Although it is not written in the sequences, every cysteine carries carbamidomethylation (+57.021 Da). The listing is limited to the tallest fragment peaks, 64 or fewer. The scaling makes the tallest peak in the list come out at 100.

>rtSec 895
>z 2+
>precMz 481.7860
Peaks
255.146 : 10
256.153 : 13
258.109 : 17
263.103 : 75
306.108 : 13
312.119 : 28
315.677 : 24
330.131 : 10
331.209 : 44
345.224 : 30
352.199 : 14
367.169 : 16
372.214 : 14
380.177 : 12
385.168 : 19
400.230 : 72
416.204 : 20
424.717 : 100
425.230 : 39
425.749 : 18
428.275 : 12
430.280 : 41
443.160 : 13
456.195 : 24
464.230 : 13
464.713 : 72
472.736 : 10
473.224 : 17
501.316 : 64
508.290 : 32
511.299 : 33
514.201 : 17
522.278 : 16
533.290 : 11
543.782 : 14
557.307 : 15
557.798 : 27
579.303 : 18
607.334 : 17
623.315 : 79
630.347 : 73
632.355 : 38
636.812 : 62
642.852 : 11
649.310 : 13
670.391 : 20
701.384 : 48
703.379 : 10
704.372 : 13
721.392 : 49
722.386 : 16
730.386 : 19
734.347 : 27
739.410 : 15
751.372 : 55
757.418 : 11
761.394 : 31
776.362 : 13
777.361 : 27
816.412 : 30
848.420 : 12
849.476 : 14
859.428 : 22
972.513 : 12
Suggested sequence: IKQDLFAK (0.90)
Mods: none; Calculated monoisotopic mass: 961.5597 Da; Mass error: -2.3 ppm; Intensity explained: 6%; Cleavages seen: 2 of 7; Protein: 3-hydroxyacyl-CoA dehydrogenase (MXAN_5136, Q1D233); Protein's organism: Myxococcus xanthus; Measured neutral mass: 961.557 Da
Assignments: y6 721.392; y7 849.476; y6-H2O 703.379; y6-NH3 704.372; y6-H2O++ 352.199
Probable co-eluting peptide: ASAVAALESKDPQR/3 at m/z 481.59, with y3 400.230; y6 730.386; y7 859.428; y8 972.513

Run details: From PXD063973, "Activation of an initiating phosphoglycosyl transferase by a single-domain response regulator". The sample was taken from Myxococcus xanthus DK 1622. Conditions of this sample: strain: DK1622 background; material: cells. Protein cleavage by trypsin. Data were collected with HCD fragmentation on Orbitrap Exploris 480.